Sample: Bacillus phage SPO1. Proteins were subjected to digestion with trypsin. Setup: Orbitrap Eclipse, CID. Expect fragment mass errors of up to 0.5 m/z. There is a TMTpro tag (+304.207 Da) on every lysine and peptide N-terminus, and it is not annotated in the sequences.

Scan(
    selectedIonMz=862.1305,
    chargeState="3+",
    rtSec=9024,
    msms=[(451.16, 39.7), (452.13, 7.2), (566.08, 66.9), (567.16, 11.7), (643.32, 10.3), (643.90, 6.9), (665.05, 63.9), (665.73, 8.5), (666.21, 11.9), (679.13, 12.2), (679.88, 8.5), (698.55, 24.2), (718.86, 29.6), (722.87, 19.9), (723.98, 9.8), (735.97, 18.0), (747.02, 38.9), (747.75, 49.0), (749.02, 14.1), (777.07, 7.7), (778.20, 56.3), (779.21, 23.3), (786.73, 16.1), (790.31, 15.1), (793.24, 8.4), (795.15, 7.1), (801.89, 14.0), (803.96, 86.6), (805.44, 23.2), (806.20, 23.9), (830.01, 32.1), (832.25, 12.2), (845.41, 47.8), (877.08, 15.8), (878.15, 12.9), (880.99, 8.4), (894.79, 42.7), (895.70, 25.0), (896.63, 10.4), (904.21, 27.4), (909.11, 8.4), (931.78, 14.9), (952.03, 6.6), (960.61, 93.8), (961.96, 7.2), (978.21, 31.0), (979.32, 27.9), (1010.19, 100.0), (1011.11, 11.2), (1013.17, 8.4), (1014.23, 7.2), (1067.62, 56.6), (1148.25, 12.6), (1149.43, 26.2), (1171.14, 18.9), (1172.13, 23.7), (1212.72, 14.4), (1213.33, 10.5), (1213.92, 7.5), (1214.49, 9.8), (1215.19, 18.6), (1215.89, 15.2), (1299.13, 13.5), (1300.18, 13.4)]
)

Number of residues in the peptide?
18 residues long.

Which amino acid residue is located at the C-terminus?
Lysine, K.

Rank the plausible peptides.
SESDSVFDQHGITVLVDK, probability 99%

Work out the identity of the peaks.
mz,ion
451.16,y1
566.08,y2
665.05,y3
778.20,y4
877.08,y5
978.21,y6
1148.25,y8
643.32,y9++
931.78,y14++
722.87,b4
909.11,b6
1171.14,b8
1299.13,b9
718.86,b10++
747.75,b11++
803.96,b12++
904.21,b14++
960.61,b15++
1010.19,b16++
1067.62,b17++
845.41,b13-H2O++
894.79,b14-H2O++
452.13,y1 isotope
567.16,y2 isotope
723.98,b4 isotope
779.21,y4 isotope
1300.18,b9 isotope